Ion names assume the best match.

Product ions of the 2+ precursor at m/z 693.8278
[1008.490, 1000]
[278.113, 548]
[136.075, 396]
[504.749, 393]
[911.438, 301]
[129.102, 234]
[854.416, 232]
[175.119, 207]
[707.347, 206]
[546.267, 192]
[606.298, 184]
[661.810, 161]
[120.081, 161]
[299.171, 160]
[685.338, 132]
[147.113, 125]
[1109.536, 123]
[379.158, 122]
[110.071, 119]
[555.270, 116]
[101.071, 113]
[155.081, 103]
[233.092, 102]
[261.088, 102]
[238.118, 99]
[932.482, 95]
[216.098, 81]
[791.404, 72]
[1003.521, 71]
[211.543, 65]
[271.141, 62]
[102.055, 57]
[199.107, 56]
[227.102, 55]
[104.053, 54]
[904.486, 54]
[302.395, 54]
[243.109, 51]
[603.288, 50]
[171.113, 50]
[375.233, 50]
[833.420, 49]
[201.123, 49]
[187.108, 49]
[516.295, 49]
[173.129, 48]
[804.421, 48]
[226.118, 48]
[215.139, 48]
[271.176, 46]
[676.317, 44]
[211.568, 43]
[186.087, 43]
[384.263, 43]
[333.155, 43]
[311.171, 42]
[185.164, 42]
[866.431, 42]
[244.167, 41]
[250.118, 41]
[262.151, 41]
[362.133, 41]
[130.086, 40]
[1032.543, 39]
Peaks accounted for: 175.119 y1 +R | 262.151 y2 +S | 375.233 y3 +L | 606.298 y5 +GC(+71.04) | 707.347 y6 +T | 854.416 y7 +F | 911.438 y8 +G | 1008.490 y9 +P | 504.749 y9^2 | 1109.536 y10 +T | 555.270 y10^2 | 278.113 b2 +YN | 379.158 b3 +T | 546.267 y10-H2O^2 | 603.288 y11-H2O^2 | 261.088 b2-NH3 | 362.133 b3-NH3 | 250.118 a2 | 155.081 internal PG | 171.113 internal TP-CO | 173.129 internal LS-CO | 199.107 internal TP | 201.123 internal LS | 216.098 internal NT | 120.081 F immonium | 136.075 Y immonium
Potential peptides: {"YNTPGFTGC(+71.04)LSR": "75%"}

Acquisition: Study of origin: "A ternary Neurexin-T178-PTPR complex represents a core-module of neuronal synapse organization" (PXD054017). The study covers Mus musculus and Rattus norvegicus. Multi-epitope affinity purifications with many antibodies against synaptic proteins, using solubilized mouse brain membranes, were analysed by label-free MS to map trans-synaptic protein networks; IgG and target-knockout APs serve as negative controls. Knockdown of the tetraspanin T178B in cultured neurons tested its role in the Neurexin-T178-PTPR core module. The protease here was trypsin. Fragmentation method: HCD.